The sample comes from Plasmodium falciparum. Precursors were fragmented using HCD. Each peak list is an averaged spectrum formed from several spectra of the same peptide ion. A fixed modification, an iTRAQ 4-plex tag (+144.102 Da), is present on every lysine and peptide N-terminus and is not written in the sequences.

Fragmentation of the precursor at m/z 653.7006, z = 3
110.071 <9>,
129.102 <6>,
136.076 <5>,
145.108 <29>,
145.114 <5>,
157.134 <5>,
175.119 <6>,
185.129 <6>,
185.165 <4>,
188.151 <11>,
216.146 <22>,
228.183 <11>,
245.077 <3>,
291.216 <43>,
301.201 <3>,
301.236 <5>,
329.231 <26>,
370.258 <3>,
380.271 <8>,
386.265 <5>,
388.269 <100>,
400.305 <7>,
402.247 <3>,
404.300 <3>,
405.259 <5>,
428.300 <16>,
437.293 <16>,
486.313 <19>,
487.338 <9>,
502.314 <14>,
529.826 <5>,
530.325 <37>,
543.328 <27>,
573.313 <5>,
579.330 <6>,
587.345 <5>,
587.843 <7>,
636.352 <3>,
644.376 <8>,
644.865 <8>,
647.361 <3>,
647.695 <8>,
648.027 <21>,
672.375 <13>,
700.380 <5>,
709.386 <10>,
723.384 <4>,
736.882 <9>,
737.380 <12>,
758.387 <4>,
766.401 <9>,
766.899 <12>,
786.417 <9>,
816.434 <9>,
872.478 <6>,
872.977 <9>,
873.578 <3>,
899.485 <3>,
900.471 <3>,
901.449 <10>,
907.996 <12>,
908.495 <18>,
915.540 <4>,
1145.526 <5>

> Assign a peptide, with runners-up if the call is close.
ALVDENNGENKVPK (confidence 0.99)

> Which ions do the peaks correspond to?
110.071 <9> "?",
129.102 <6> "?",
136.076 <5> "?",
145.108 <29> "intact tag",
145.114 <5> "?",
157.134 <5> "?",
175.119 <6> "?",
185.129 <6> "?",
185.165 <4> "?",
188.151 <11> "a1",
216.146 <22> "b1",
228.183 <11> "?",
245.077 <3> "internal DE",
291.216 <43> "y1",
301.201 <3> "?",
301.236 <5> "a2",
329.231 <26> "b2",
370.258 <3> "y2-H2O",
380.271 <8> "y4^2",
386.265 <5> "?",
388.269 <100> "y2",
400.305 <7> "a3",
402.247 <3> "?",
404.300 <3> "?",
405.259 <5> "?",
428.300 <16> "b3",
437.293 <16> "y5^2",
486.313 <19> "internal NKV",
487.338 <9> "y3",
502.314 <14> "?",
529.826 <5> "?",
530.325 <37> "y7^2",
543.328 <27> "b4",
573.313 <5> "internal GENK",
579.330 <6> "?",
587.345 <5> "y8^2",
587.843 <7> "y8^2 iso1",
636.352 <3> "?",
644.376 <8> "a5",
644.865 <8> "?",
647.361 <3> "?",
647.695 <8> "precursor-H2O^3",
648.027 <21> "precursor-NH3^3",
672.375 <13> "b5",
700.380 <5> "y10-NH3^2",
709.386 <10> "?",
723.384 <4> "?",
736.882 <9> "b11^2",
737.380 <12> "b11^2 iso1",
758.387 <4> "?",
766.401 <9> "y11^2",
766.899 <12> "y11^2 iso1",
786.417 <9> "b6",
816.434 <9> "?",
872.478 <6> "y13^2",
872.977 <9> "y13^2 iso1",
873.578 <3> "y5",
899.485 <3> "?",
900.471 <3> "?",
901.449 <10> "?",
907.996 <12> "?",
908.495 <18> "?",
915.540 <4> "?",
1145.526 <5> "?"